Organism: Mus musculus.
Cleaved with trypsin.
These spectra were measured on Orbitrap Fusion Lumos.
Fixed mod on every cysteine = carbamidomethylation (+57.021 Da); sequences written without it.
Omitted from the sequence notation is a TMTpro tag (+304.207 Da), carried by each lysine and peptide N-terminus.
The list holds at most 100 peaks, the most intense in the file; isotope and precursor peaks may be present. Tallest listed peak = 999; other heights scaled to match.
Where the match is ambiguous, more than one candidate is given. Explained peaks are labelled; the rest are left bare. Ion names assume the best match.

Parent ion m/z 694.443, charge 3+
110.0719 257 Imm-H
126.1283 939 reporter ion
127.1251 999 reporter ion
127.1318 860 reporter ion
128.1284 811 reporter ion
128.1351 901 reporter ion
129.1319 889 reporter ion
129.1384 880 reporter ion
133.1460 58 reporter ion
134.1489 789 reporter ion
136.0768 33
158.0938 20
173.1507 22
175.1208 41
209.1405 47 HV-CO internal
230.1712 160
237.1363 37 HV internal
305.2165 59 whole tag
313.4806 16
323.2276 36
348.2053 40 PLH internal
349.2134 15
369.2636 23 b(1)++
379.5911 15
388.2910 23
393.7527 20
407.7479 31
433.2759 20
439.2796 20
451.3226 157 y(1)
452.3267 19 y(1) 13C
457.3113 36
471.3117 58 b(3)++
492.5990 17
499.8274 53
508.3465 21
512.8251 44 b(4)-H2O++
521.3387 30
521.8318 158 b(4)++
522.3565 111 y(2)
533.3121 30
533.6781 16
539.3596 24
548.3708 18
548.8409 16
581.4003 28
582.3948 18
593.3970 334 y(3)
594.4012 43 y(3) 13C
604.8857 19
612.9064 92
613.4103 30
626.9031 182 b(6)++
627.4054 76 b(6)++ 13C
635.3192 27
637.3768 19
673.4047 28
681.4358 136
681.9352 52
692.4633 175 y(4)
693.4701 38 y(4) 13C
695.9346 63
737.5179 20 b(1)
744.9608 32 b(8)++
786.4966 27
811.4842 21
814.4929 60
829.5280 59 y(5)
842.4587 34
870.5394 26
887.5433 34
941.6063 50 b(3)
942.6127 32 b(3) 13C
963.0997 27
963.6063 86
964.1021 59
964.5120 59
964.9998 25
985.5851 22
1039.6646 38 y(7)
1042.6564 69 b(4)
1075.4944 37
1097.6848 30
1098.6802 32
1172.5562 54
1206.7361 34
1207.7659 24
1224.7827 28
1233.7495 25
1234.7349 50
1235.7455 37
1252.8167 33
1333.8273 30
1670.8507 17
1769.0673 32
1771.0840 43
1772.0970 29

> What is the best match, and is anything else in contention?
KGFTPLHVAAK, probability 0.99

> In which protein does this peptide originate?
Ankyrin-1 (Ank1, Q02357), residues 531 to 541 (other genes whose proteins hold it: 2).

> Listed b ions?
b1, b3, b4, b6 and b8.

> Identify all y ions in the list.
y1, y2, y3, y4, y5 and y7.